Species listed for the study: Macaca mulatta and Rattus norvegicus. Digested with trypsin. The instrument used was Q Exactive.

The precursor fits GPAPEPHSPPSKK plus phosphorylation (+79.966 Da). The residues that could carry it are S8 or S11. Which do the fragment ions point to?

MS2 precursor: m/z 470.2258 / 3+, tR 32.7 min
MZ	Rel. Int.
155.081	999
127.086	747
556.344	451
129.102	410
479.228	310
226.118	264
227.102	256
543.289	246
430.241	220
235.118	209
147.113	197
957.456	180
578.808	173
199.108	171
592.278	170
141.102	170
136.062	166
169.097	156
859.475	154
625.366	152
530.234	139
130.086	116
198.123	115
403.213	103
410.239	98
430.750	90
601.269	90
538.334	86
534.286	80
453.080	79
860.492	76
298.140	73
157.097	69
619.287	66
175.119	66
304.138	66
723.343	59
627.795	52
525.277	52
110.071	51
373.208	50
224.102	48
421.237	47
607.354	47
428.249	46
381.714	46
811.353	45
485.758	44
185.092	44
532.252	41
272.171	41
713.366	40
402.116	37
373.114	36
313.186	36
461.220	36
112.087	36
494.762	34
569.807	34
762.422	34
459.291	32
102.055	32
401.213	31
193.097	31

The residue carrying it is S8: GPAPEPHS[+79.9663]PPSKK. ion(s): y_4 at 459.291 and y_5 at 556.344 | fits: S8 | does not fit: S11.

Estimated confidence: confident
Ion assignments:
- immonium E, 102.055
- immonium H, 110.071
- a_2, 127.086
- y_1-H2O, 129.102
- y_1-NH3, 130.086
- internal PA-CO, 141.102
- y_1, 147.113
- b_2, 155.081
- internal PS-CO, 157.097
- internal PA, 169.097
- internal PS, 185.092
- a_3, 198.123
- internal PE-CO, 199.108
- b_3, 226.118
- internal PE, 227.102
- internal PH, 235.118
- internal APE, 298.140
- y_6-H3PO4++, 313.186
- y_7-H3PO4++, 381.714
- internal PHS[+79.9663], 402.116
- internal PPSK, 410.239
- y_8-H3PO4++, 430.241
- y_4, 459.291
- y_8++, 479.228
- y_9-H3PO4++, 494.762
- y_5-H2O, 538.334
- y_10-H3PO4++, 543.289
- y_5, 556.344
- y_11-H3PO4++, 578.808
- y_10++, 592.278
- y_11-NH3++, 619.287
- y_6-H3PO4, 625.366
- y_11++, 627.795
- y_6, 723.343
- y_7-H3PO4, 762.422
- y_8-H3PO4, 859.475
- y_8, 957.456